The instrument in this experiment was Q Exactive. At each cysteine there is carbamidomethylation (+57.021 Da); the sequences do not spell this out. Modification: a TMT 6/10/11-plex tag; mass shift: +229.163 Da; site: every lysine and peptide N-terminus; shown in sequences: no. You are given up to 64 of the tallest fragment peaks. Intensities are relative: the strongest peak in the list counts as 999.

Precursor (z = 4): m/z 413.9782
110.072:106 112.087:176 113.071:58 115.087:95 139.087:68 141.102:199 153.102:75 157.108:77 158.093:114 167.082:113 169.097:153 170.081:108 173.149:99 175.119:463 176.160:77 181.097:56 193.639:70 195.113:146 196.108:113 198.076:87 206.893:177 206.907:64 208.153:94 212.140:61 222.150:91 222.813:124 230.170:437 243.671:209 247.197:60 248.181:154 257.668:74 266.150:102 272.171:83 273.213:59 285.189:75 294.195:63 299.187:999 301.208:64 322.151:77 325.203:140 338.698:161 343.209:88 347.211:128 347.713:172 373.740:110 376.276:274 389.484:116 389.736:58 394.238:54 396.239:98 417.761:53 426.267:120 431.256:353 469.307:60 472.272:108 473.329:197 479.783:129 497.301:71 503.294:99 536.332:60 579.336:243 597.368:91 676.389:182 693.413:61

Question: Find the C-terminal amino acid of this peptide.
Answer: Arginine, R.

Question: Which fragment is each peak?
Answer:
y1	175.119
y2	272.171
y3	343.209
y6	693.413
y6++	347.211
y8++	431.256
y9++	479.783
b1++	193.639
b2++	222.150
b3++	257.668
y1-H2O	157.108
y1-NH3	158.093
y3-H2O	325.203
y5-NH3	579.336
y6-NH3	676.389
y6-NH3++	338.698
b2-NH3	426.267
b3-NH3	497.301
b4-H3PO4	597.368
b4-H3PO4++	299.187
b5-H3PO4++	347.713
b6-H3PO4++	396.239
precursor-H3PO4++++	389.484
internal-PA-CO	141.102
internal-PA	169.097
internal-PP	195.113
internal-PPA	266.150
Imm-R-NH3	112.087
whole tag	230.170
precursor-H3PO4++++ isotope	389.736

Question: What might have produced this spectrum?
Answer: RGAT[Phospho]PPAPPRAPR, confident

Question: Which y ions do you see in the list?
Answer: y1, y2, y3, y6, y8 and y9.

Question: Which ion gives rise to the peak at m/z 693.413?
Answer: The signal at m/z 693.413 corresponds to y6, namely the last 6 residues (PPRAPR), charge 1+.

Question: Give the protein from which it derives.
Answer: Sterile alpha motif domain-containing protein 1 (SAMD1, Q6SPF0), residues 104 to 116.

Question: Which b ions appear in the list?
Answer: b1, b2 and b3.